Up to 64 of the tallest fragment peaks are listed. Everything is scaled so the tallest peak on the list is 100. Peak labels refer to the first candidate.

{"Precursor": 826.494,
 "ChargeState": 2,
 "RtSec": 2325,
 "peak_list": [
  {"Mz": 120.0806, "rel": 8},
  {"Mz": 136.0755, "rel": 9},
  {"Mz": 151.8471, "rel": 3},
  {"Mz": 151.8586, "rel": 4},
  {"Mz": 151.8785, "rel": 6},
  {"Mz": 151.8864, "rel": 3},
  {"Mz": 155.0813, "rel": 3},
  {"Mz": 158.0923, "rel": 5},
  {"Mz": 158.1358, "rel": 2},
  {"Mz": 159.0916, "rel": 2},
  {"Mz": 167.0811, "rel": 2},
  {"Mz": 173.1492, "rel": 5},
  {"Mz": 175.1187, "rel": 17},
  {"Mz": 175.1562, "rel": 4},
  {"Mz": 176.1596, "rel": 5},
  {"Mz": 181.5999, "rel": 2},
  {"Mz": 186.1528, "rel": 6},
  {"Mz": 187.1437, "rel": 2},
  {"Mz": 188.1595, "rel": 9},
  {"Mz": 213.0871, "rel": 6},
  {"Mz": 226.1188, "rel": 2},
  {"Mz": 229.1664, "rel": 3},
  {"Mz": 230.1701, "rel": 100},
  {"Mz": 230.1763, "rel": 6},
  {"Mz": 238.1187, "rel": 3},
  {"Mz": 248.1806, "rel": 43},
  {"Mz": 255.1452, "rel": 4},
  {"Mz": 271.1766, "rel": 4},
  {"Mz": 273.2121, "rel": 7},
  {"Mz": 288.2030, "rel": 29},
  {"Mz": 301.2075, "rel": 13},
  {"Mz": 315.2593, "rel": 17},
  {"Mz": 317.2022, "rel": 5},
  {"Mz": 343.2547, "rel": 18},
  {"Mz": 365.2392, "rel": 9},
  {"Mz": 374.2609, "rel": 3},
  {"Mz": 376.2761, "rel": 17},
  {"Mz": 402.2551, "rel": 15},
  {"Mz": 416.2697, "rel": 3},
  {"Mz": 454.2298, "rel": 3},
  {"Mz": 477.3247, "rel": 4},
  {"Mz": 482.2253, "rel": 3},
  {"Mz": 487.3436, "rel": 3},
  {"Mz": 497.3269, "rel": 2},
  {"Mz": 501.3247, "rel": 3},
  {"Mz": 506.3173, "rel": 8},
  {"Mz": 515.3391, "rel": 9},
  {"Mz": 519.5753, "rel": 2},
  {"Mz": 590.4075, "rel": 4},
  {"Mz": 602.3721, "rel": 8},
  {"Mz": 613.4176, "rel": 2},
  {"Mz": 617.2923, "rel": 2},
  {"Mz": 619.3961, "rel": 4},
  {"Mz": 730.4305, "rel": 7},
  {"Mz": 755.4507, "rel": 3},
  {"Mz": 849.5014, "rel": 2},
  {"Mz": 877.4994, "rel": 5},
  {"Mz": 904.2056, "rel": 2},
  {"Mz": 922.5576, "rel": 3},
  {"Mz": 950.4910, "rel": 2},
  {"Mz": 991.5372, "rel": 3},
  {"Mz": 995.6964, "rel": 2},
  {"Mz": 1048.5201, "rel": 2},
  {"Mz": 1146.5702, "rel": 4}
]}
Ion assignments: 120.0806 = imm F, 230.1701 = whole tag, 273.2121 = a1, 301.2075 = b1, 374.2609 = a2, 376.2761 = y1, 402.2551 = b2, 477.3247 = y2, 487.3436 = a3, 497.3269 = b3-H2O, 515.3391 = b3, 590.4075 = y3, 602.3721 = b4, 730.4305 = b5, 849.5014 = a6, 877.4994 = b6, 922.5576 = y6, 991.5372 = b7
Sequence: (tmt)-ATISQFNALTK(tmt) (confidence 0.99)
Modifications: a TMT 6/10/11-plex tag on the N-terminus and a TMT 6/10/11-plex tag on K11
Formula: C69[13C]8H128N16[15N]2O21
Intensity explained: 43%
Source protein: Ral guanine nucleotide dissociation stimulator like 1 (Ralgdsl1, D3ZS31)
Stretches of unproven order: none

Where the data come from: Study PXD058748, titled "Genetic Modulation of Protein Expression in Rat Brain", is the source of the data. Sampled organism(s): Rattus norvegicus. Sample details: material: whole brain. Proteins were digested with trypsin. The peptide ions were fragmented by HCD; the mass spectrometer was Orbitrap Fusion.